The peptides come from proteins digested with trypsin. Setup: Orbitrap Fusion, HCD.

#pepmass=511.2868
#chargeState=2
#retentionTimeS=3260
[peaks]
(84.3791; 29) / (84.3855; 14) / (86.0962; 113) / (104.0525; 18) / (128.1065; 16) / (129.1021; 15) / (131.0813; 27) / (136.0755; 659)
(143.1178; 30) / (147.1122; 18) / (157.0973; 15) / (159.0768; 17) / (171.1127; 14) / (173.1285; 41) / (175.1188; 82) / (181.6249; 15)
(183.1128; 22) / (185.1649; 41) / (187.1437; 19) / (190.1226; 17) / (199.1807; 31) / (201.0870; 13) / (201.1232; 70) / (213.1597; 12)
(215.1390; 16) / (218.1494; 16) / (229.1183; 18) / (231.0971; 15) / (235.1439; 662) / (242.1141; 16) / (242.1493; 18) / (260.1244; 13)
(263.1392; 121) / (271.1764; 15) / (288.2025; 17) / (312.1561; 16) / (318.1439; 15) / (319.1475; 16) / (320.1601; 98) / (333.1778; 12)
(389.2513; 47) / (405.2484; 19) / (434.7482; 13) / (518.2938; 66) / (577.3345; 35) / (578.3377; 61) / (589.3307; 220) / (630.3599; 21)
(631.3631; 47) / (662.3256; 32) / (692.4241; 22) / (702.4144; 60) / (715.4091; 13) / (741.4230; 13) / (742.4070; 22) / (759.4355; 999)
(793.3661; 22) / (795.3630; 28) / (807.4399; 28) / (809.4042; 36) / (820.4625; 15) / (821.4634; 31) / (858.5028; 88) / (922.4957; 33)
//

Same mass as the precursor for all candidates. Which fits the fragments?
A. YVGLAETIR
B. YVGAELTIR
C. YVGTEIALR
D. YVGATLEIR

The answer is A.

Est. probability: 99%
Peak annotations: L/I immonium at 86.0962 | int VG-CO at 129.1021 | Y immonium at 136.0755 | int GL-CO at 143.1178 | int VG at 157.0973 | int GL at 171.1127 | y1+ at 175.1188 | int TI-CO at 187.1437 | int AE at 201.0870 | int TI at 215.1390 | int ET at 231.0971 | a2+ at 235.1439 | int GLA at 242.1493 | b2+ at 263.1392 | y2-NH3+ at 271.1764 | y2+ at 288.2025 | b3+ at 320.1601 | y3+ at 389.2513 | y4+ at 518.2938 | y5+ at 589.3307 | y6+ at 702.4144 | y7-H2O+ at 741.4230 | y7-NH3+ at 742.4070 | y7+ at 759.4355 | y8+ at 858.5028